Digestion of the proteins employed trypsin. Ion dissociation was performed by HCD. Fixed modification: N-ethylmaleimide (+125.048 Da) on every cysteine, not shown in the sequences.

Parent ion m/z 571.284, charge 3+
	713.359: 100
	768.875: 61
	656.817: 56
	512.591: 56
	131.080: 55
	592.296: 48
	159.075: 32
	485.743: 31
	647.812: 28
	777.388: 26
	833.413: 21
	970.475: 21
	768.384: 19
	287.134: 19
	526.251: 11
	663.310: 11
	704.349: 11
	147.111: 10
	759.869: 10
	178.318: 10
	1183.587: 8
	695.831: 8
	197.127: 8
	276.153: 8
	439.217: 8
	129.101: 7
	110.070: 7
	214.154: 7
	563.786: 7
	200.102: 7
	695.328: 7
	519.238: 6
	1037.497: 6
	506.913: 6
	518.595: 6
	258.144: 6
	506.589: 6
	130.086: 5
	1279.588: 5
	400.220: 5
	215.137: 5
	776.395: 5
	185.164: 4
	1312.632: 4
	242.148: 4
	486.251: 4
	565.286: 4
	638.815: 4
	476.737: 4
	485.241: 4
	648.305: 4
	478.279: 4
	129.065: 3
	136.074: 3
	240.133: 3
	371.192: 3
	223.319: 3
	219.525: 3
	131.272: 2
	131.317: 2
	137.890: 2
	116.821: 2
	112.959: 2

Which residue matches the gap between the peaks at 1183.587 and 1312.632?
A residue mass of 129.043, that of glutamate (E), matches the observed gap of 129.045.

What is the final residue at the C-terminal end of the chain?
K, that is, lysine.

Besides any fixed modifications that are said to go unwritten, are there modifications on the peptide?
Nope.

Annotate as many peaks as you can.
- immonium H, 110.070
- y1-H2O, 129.101
- y1-NH3, 130.086
- a2, 131.080
- immonium Y, 136.074
- y1, 147.111
- b2, 159.075
- internal AQ, 200.102
- internal QL-CO, 214.154
- internal QL, 242.148
- y2-H2O, 258.144
- y2, 276.153
- b3, 287.134
- internal QLE, 371.192
- b4, 400.220
- y3, 439.217
- y8-H2O++, 476.737
- y8++, 485.743
- y14+++, 518.595
- y4, 526.251
- y10++, 563.786
- prec-H2O+++, 565.286
- y11++, 592.296
- y12-H2O++, 647.812
- y12-NH3++, 648.305
- y12++, 656.817
- y5, 663.310
- y13-H2O++, 704.349
- y13++, 713.359
- y14-H2O++, 768.384
- y14-NH3++, 768.875
- y6, 776.395
- y14++, 777.388
- y7, 833.413
- y8, 970.475
- y11, 1183.587
- y12, 1312.632

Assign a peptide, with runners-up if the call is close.
* SAQLEGGVHGLHSYEK, 0.99